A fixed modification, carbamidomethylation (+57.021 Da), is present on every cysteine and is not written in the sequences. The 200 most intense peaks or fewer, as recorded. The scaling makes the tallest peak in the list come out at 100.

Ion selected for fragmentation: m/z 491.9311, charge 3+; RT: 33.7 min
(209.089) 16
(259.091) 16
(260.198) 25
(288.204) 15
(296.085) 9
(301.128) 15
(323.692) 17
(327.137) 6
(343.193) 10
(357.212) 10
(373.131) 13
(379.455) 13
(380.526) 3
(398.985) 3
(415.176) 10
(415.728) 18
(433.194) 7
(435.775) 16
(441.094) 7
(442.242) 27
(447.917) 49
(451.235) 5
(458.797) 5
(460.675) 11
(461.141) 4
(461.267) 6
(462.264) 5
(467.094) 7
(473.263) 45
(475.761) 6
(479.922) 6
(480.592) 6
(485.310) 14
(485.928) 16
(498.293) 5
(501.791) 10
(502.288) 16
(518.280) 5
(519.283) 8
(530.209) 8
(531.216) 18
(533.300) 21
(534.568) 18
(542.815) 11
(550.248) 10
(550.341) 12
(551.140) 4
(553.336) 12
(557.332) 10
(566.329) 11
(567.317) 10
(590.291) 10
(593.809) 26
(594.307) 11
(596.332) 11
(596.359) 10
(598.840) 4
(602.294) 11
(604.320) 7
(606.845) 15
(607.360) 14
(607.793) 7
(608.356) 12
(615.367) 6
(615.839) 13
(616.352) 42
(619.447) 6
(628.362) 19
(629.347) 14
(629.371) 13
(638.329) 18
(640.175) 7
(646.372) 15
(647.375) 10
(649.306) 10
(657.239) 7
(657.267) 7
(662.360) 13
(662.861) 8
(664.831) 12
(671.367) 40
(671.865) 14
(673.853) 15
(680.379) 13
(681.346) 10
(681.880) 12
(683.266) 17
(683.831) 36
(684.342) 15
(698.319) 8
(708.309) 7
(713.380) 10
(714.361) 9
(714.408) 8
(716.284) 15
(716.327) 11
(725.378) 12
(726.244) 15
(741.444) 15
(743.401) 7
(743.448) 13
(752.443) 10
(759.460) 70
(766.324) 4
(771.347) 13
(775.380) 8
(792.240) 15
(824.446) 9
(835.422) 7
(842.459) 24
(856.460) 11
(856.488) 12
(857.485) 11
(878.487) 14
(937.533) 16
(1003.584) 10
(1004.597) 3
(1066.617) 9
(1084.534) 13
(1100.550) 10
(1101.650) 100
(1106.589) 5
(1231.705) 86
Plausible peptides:
1) GGQ[Deamidated]EVDKLKEELK (secure)
Calculated mass: 1472.7722 Da | Precursor error: -0.5 ppm | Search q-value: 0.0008 | Order taken from the database: D6-K7, L12-K13
Ion assignments:
y(2) 260.20
y(5)++ 323.69
VDK internal 343.19
DKL internal 357.21
b(4) 373.13
y(7)-NH3++ 435.78
prec-H2O+++ 485.93
y(8)++ 501.79
y(4) 518.28
y(9)-NH3++ 542.82
y(10)-H2O++ 606.85
b(11)++ 607.79
y(10)++ 615.84
y(5)-H2O 628.36
y(5)-NH3 629.35
y(5)-H2O 13C 629.37
y(5) 646.37
y(5) 13C 647.38
y(11)-H2O++ 671.37
y(11)-H2O++ 13C 671.87
y(11)++ 680.38
y(6)-H2O 741.44
y(6) 759.46
y(9) 1101.65

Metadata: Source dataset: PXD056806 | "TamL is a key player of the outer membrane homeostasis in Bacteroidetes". organism=Flavobacterium johnsoniae. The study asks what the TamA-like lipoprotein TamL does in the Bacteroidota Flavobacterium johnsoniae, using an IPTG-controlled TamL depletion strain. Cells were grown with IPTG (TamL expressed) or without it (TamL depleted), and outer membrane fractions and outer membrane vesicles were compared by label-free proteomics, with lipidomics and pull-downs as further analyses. The sample: medium: CYE medium. The protease used was trypsin. Acquisition was done on timsTOF Pro.